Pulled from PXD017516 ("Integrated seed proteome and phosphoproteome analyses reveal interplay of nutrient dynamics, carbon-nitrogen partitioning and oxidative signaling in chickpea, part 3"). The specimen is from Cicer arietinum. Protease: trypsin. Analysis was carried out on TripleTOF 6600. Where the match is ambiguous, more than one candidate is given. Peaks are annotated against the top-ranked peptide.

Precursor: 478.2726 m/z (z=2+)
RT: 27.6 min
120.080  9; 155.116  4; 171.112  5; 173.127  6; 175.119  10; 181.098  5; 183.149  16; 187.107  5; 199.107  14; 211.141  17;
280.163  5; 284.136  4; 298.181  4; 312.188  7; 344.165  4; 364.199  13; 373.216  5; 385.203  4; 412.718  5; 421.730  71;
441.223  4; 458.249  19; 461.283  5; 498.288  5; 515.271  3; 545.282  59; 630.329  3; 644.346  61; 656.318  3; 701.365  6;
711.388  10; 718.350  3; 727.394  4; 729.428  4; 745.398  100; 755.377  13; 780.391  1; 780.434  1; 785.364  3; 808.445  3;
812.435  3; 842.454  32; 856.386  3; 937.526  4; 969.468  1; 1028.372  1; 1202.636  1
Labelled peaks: y1 +R at 175.119 | y3 +PW at 458.249 | y4 +S at 545.282 | y5 +V at 644.346 | y6 +T at 745.398 | y7 +P at 842.454 | y7++ at 421.730 | b2 +LP at 211.141 | b3 +T at 312.188 | b5 +VS at 498.288 | y2-NH3 at 344.165 | y3-NH3 at 441.223 | y6-H2O at 727.394 | y6-H2O++ at 364.199 | y7-H2O++ at 412.718 | a2 at 183.149 | int. PT-CO at 171.112 | int. PT-H2O at 181.098 | int. VS at 187.107 | int. PT at 199.107 | int. PW at 284.136
Matches:
  LPTVSPWR (firm)
Calculated mass: 954.5287 Da
Share of listed intensity explained: 81%
Bond coverage: 6 of 7
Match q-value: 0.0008
Protein: Carboxypeptidase (LOC101501541, A0A1S2XHL6)
Protein positions: 416-423
Protein's organism: Cicer arietinum
Neutral mass: 954.531 Da
Residues the ladder does not order: P6-W7